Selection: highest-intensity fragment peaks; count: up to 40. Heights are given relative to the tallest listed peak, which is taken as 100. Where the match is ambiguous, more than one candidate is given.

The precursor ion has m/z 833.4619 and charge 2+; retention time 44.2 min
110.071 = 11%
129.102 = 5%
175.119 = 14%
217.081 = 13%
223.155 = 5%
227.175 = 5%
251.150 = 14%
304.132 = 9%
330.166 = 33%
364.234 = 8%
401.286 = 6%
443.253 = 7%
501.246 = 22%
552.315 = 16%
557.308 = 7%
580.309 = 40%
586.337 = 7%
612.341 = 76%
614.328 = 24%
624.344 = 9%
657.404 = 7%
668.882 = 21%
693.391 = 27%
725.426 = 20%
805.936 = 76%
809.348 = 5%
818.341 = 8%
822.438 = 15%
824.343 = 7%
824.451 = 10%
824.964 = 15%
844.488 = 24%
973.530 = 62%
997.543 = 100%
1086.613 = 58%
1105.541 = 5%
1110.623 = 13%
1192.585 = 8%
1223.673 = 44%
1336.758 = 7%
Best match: SELLHIESQVELLR, near certain, 99%
PTMs: none
Error: -0.3 ppm
Share of listed intensity explained: 62%
Neutral mass: 1664.909 Da
Order not shown by the fragments: S1-E2, S8-E11
Fragment annotation: 612.34 y10++, 973.53 y8+, 1086.61 y9+, 1223.67 y10+, 580.31 b5+, 330.17 b3+, 693.39 b6+, 844.49 y7+, 668.88 y11++, 725.43 y12++, 552.32 a5+, 822.44 b7+, 251.15 LH internal, 175.12 y1+, 217.08 b2+, 110.07 imm(H), 824.45 precursor-H2O++, 364.23 LLH internal, 1336.76 y11+, 443.25 b4+, 401.29 y3+, 223.16 LH-CO internal, 227.18 LL internal

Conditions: Sample details: run type: standard. Peptide fragmentation: HCD. The peptides are synthetic standards.